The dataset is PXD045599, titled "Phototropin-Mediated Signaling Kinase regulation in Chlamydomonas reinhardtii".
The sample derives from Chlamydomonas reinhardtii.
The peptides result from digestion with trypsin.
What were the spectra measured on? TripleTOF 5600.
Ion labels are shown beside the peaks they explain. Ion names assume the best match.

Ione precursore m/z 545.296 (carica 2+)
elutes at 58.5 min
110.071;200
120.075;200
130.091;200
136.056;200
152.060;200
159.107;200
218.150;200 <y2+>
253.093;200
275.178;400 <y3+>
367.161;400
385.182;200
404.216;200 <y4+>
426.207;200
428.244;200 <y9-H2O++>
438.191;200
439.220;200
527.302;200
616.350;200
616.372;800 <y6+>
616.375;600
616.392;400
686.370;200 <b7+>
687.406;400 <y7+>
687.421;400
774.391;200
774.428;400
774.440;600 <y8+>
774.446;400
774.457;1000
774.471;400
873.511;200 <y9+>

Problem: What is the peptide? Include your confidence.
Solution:
#1 ESVSALVEGAK | 99%

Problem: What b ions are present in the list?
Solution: b7.

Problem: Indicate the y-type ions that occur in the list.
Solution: y2, y3, y4, y6, y7, y8 and y9.

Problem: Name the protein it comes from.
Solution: Large ribosomal subunit protein uL1 (RPL10A, Q9SW75), residues 11 to 21 (other genes whose proteins hold it: 1).